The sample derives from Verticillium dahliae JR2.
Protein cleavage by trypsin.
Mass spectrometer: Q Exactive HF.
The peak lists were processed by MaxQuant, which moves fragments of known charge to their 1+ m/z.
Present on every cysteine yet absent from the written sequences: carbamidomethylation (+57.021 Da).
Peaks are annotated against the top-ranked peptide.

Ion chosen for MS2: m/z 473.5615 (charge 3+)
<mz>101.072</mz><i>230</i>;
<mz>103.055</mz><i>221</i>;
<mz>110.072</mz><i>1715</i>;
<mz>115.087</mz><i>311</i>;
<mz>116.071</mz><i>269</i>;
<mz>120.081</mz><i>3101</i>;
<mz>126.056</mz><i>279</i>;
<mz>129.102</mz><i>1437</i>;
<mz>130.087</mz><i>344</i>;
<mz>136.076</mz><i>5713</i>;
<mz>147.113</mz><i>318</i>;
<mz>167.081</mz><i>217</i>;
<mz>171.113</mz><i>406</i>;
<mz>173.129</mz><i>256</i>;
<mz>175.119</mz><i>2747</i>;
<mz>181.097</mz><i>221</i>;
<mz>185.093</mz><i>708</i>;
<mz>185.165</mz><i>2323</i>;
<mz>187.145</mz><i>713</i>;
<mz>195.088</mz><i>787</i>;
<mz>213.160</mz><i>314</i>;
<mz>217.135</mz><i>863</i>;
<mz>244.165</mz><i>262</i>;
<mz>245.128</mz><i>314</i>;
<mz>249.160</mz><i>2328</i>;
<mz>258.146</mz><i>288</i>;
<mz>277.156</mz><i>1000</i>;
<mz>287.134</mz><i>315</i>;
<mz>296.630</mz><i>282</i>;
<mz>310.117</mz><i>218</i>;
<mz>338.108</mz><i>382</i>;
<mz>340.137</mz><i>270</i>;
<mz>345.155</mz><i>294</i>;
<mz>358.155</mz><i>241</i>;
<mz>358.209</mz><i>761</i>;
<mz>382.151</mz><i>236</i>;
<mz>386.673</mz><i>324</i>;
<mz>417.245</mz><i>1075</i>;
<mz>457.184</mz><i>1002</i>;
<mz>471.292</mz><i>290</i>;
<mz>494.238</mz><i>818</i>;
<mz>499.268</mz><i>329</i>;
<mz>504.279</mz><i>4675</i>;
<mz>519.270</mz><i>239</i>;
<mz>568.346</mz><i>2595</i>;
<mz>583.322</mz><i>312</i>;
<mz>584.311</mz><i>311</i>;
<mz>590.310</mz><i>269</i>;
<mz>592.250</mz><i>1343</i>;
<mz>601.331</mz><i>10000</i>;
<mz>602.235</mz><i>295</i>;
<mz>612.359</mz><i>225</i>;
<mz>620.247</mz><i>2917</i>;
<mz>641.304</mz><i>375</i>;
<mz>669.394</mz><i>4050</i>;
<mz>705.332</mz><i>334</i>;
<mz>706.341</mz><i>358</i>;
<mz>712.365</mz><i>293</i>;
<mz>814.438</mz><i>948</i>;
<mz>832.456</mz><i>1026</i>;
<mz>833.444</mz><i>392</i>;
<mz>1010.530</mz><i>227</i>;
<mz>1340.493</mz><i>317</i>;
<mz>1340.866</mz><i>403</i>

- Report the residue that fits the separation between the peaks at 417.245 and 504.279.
  The gap amounts to 87.034; the matching residue is serine (S) at residue mass 87.032.

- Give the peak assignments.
  601.331 [y_5+], 136.076 [Imm-Y], 504.279 [y_4+], 120.081 [Imm-F], 620.247 [b_5+], 175.119 [y_1+], 110.072 [Imm-H], 592.250 [a_5+], 417.245 [y_3+], 457.184 [b_4+], 195.088 [internal HG], 185.093 [internal PS], 287.134 [y_2-NH3+], 583.322 [y_5-H2O+], 602.235 [b_5-H2O+], 382.151 [b_3-H2O+], 310.117 [internal DHG], 167.081 [internal PS-H2O]

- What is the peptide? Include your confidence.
  FDHGYPTPSLER (prob. 99%)

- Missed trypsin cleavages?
  None.

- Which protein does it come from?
  Amine oxidase domain-containing protein (BJF96_g5050, A0A2J8ECS8), residues 413 to 424.

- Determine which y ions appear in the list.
  y1, y3, y4 and y5.

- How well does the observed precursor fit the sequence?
  Expected m/z 473.5615; deviation 0.0 ppm.